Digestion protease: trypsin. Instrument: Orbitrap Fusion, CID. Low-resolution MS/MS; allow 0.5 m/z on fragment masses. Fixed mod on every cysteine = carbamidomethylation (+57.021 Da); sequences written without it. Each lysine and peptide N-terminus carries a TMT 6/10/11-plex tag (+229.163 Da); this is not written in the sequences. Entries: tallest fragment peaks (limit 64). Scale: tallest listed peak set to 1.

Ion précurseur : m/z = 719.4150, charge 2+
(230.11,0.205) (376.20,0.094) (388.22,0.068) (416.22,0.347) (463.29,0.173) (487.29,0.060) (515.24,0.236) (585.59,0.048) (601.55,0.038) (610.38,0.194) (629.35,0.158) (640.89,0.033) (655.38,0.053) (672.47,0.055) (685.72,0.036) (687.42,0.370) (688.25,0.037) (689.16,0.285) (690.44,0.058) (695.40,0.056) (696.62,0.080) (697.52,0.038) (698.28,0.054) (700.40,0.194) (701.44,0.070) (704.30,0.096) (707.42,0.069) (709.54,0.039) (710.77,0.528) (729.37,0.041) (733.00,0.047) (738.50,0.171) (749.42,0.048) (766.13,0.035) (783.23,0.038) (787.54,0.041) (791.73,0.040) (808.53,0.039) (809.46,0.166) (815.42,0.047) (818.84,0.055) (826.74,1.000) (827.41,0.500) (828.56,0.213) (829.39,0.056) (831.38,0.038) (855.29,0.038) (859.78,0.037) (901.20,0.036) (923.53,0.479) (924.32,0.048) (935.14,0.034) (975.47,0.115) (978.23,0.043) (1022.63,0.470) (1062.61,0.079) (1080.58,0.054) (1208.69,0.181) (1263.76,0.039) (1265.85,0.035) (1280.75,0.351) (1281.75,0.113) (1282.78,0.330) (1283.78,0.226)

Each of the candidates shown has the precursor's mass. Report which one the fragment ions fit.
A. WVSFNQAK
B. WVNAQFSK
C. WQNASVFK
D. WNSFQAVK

Choice B, WVNAQFSK. Counting the matched b and y ions gives 8 for A, 14 for B, 6 for C and 4 for D.

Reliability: near certain, 99%
Ion assignments:
376.20	y1 +K
463.29	y2 +S
610.38	y3 +F
738.50	y4 +Q
809.46	y5 +A
923.53	y6 +N
1022.63	y7 +V
416.22	b1 +W
515.24	b2 +V
629.35	b3 +N
700.40	b4 +A
975.47	b6 +QF
1062.61	b7 +S
388.22	a1
487.29	a2
672.47	a4
710.77	p-H2O^2
701.44	b4 13C